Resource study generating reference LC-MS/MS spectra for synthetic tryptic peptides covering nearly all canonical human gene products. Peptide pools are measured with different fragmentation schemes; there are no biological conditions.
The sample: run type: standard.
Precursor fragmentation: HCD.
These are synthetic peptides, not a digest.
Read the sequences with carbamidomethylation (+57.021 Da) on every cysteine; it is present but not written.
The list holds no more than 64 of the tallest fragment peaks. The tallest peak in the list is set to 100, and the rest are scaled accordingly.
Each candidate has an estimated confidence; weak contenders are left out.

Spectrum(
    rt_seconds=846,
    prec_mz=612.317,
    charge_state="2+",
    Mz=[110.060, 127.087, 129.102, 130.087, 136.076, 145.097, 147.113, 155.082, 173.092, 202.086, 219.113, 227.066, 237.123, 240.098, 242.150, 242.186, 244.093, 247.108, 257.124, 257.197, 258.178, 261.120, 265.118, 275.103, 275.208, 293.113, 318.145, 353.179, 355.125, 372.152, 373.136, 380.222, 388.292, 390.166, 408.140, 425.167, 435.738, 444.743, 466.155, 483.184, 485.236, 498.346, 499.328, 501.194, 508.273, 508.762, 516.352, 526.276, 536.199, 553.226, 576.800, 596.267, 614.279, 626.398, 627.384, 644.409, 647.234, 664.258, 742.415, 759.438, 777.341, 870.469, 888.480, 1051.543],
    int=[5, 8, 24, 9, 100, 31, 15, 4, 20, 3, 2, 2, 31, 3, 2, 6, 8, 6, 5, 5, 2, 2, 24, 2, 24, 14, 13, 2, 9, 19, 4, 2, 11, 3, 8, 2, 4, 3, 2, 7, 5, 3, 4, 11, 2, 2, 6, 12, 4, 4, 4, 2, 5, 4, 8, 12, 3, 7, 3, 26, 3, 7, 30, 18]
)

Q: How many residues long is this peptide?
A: 10 amino acid residues.

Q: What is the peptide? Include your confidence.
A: ATYEDQQIKK
Assignment confidence: confident
Close rivals: n/a

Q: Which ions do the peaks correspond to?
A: 136.076 is immonium Y, 237.123 is int TY-CO, 145.097 is a2+, 888.480 is y7+, 759.438 is y6+, 265.118 is int TY, 275.208 is y2+, 129.102 is y1-H2O+, 173.092 is b2+, 372.152 is int DQQ, 1051.543 is y8+, 147.113 is y1+, 293.113 is int YE, 318.145 is b3-H2O+, 526.276 is y8++, 644.409 is y5+, 388.292 is y3+, 501.194 is int EDQQ, 355.125 is int EDQ-H2O, 130.087 is y1-NH3+, 627.384 is y5-NH3+, 244.093 is int DQ, 408.140 is int YED, 870.469 is y7-H2O+, 516.352 is y4+, 247.108 is int TY-H2O, 242.186 is int IK, 257.197 is y2-H2O+, 257.124 is int QQ, 485.236 is int DQQI, 536.199 is int YEDQ, 435.738 is y7-H2O++, 576.800 is y9++, 499.328 is y4-NH3+, 155.082 is b2-H2O+, 373.136 is int EDQ, 742.415 is y6-NH3+, 444.743 is y7++, 242.150 is int QI, 258.178 is y2-NH3+, 380.222 is y6++, 275.103 is int YE-H2O